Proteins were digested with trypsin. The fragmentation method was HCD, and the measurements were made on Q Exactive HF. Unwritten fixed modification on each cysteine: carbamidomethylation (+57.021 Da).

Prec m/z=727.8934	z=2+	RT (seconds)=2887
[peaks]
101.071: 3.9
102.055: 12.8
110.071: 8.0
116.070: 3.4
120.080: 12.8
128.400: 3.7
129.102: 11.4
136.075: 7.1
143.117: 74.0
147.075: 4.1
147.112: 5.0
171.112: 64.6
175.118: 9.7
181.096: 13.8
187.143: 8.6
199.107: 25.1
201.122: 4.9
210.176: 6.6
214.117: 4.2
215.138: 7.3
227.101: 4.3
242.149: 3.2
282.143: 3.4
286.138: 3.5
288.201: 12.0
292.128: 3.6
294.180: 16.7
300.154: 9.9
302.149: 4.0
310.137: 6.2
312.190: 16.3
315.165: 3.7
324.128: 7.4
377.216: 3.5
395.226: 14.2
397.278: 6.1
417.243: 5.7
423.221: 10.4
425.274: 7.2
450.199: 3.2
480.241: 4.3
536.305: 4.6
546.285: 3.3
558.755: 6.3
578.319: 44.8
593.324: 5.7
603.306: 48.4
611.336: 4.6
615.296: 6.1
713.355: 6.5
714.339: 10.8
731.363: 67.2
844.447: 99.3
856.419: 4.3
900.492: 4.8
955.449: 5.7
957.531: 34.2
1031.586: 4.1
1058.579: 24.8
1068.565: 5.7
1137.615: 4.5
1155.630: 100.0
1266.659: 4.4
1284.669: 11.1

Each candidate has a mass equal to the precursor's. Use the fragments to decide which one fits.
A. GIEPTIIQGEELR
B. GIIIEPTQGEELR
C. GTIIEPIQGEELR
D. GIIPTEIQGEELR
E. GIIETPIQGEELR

Choose A, GIEPTIIQGEELR. b and y ions matched in the spectrum: 15 for A, 9 for B, 8 for C, 10 for D and 10 for E.

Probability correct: 0.99
Assignments:
| m/z | ion |
|---|---|
| 1155.630 | y10 |
| 844.447 | y7 |
| 143.117 | a2 |
| 731.363 | y6 |
| 171.112 | b2 |
| 603.306 | y5 |
| 578.319 | y10^2 |
| 957.531 | y8 |
| 199.107 | int(PT) |
| 1058.579 | y9 |
| 294.180 | int(PTI-H2O) |
| 312.190 | int(PTI) |
| 181.096 | int(PT-H2O) |
| 102.055 | immonium E |
| 288.201 | y2 |
| 1284.669 | y11 |
| 714.339 | y6-NH3 |
| 300.154 | b3 |
| 175.118 | y1 |
| 187.143 | int(TI-CO) |
| 215.138 | int(TI) |
| 425.274 | int(PTII) |
| 713.355 | y6-H2O |
| 417.243 | y3 |
| 593.324 | b6-H2O |
| 611.336 | b6 |
| 1137.615 | y10-H2O |
| 1266.659 | y11-H2O |
| 227.101 | int(EP) |
| 480.241 | b5-H2O |
| 101.071 | immonium Q |
| 282.143 | b3-H2O |
| 546.285 | y4 |
| 242.149 | int(IQ) |